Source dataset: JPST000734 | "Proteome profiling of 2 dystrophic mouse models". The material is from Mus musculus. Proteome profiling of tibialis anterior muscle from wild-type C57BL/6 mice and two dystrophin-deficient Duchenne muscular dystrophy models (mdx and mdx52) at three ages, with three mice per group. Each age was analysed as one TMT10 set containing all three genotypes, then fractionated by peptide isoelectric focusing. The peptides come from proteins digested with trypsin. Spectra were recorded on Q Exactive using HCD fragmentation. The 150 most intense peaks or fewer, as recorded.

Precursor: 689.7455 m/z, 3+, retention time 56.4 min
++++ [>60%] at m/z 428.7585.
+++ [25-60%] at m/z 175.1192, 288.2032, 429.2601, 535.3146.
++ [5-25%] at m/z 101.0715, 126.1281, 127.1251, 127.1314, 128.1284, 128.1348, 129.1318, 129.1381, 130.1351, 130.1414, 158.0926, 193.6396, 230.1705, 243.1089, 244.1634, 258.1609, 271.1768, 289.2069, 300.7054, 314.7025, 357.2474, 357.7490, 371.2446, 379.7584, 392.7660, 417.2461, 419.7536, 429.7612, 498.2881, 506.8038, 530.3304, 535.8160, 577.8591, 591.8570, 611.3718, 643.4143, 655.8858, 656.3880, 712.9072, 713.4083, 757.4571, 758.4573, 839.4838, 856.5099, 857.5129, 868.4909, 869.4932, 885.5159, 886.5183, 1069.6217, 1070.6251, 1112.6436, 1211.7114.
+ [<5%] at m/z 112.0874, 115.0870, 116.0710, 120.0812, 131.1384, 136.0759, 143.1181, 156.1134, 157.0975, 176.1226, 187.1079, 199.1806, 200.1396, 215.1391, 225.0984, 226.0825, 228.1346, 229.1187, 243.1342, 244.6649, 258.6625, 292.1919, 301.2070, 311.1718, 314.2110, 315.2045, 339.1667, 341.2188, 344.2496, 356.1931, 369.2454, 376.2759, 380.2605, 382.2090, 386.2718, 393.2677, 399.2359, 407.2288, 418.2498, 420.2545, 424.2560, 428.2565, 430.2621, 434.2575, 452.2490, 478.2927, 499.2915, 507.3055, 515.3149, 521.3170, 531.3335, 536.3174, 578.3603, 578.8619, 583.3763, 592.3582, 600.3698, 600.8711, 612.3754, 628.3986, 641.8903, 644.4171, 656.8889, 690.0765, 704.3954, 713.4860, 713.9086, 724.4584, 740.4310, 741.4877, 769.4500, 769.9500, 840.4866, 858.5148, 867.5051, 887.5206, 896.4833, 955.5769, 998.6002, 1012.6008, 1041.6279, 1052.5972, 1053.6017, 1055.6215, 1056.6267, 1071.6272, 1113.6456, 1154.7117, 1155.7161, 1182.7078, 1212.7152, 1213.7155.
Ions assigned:
imm Q 101.0715
imm R-NH3 112.0874
reporter ion 126.1281
reporter ion 127.1251
reporter ion 127.1314
reporter ion 128.1284
reporter ion 128.1348
reporter ion 129.1318
reporter ion 129.1381
reporter ion 130.1351
reporter ion 130.1414
reporter ion 131.1384
int VG 157.0975
y1-NH3 158.0926
y1 175.1192
y1 isotope 176.1226
b1(2+) 193.6396
int NL-CO 200.1396
int EI-CO 215.1391
int NL 228.1346
int ID 229.1187
whole tag 230.1705
int QN 243.1089
int EI 243.1342
b2(2+) 258.1609
b2(2+) isotope 258.6625
y2-NH3 271.1768
y2 288.2032
y2 isotope 289.2069
b3(2+) 314.7025
b3(2+) isotope 315.2045
int NLI 341.2188
int IQN 356.1931
b4(2+) 371.2446
b1 386.2718
y3-H2O 399.2359
y3 417.2461
y3 isotope 418.2498
b5-H2O(2+) 419.7536
b5-H2O(2+) isotope 420.2545
b5(2+) 428.7585
b5(2+) isotope 429.2601
b5(2+) 2nd isotope 429.7612
b5(2+) 3rd isotope 430.2621
y7-H2O(2+) 434.2575
b6(2+) 478.2927
b2-NH3 498.2881
b2-NH3 isotope 499.2915
b7(2+) 506.8038
b7(2+) isotope 507.3055
b2 515.3149
y4 530.3304
y4 isotope 531.3335
b8(2+) 535.3146
b8(2+) isotope 535.8160
b8(2+) 2nd isotope 536.3174
b9(2+) 591.8570
b9(2+) isotope 592.3582
b3-NH3 611.3718
b3-NH3 isotope 612.3754
b3 628.3986
y5 643.4143
y5 isotope 644.4171
b10(2+) 655.8858
b10(2+) isotope 656.3880
b10(2+) 2nd isotope 656.8889
b11-NH3(2+) 704.3954
b11(2+) 712.9072
b11(2+) isotope 713.4083
a4 713.4860
b11(2+) 2nd isotope 713.9086
b4-NH3 724.4584
y6-NH3 740.4310
b4 741.4877
y6 757.4571
y6 isotope 758.4573
b12(2+) 769.4500
b12(2+) isotope 769.9500
b5-NH3 839.4838
b5-NH3 isotope 840.4866
b5 856.5099
b5 isotope 857.5129
b5 2nd isotope 858.5148
y7-H2O 867.5051
y7-NH3 868.4909
y7-NH3 isotope 869.4932
y7 885.5159
y7 isotope 886.5183
y7 2nd isotope 887.5206
b6 955.5769
y8 998.6002
b7 1012.6008
a8 1041.6279
b8-NH3 1052.5972
b8-NH3 isotope 1053.6017
y9 1055.6215
y9 isotope 1056.6267
b8 1069.6217
b8 isotope 1070.6251
b8 2nd isotope 1071.6272
y10 1112.6436
y10 isotope 1113.6456
a9 1154.7117
a9 isotope 1155.7161
b9 1182.7078
y11 1211.7114
y11 isotope 1212.7152
y11 2nd isotope 1213.7155
First choice: [TMT6plex]-REIIDVGGIQNLIELR
Probability: 99%
Also possible: none
Modified residues: a TMT 6/10/11-plex tag on the N-terminus
Elemental formula: C88[13C]4H160N25[15N]O27
Calculated monoisotopic mass: 2066.2051 Da
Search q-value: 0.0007
From protein: Ankyrin repeat domain-containing protein 2 (Ankrd2, Q9WV06)
Observed mass: 2066.215 Da